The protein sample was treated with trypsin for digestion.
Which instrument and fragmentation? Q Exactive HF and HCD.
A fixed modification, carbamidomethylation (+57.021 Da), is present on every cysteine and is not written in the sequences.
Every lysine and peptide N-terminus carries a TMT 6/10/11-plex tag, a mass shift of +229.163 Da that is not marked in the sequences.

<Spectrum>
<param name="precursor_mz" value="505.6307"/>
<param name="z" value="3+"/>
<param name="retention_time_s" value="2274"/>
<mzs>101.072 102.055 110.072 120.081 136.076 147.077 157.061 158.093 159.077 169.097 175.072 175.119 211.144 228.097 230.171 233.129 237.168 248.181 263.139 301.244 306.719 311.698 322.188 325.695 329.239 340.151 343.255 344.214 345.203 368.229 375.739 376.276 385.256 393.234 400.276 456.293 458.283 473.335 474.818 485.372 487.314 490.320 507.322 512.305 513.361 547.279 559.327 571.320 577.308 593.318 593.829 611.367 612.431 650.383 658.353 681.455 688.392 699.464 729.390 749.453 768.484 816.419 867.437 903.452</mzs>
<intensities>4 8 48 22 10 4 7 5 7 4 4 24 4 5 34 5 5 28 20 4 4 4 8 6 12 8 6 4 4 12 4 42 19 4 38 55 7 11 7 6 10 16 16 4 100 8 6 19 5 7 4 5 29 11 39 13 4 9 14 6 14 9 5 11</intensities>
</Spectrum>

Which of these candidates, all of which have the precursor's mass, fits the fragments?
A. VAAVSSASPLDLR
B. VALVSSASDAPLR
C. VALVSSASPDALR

Choice B, VALVSSASDAPLR. Matched fragment ions of the b and y series: 4 for A, 14 for B and 12 for C.

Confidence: secure
Labelled peaks: {"175.119": "y1", "385.256": "y3", "456.293": "y4", "571.320": "y5", "658.353": "y6", "729.390": "y7", "816.419": "y8", "903.452": "y9", "593.829": "y12^2", "329.239": "b1", "400.276": "b2", "513.361": "b3", "612.431": "b4", "699.464": "b5", "158.093": "y1-NH3", "368.229": "y3-NH3", "681.455": "b5-H2O", "768.484": "b6-H2O", "301.244": "a1", "147.077": "SS-CO internal", "157.061": "SS-H2O internal", "159.077": "SA internal", "169.097": "AP internal", "175.072": "SS internal", "211.144": "PL internal", "230.171": "cleaved tag"}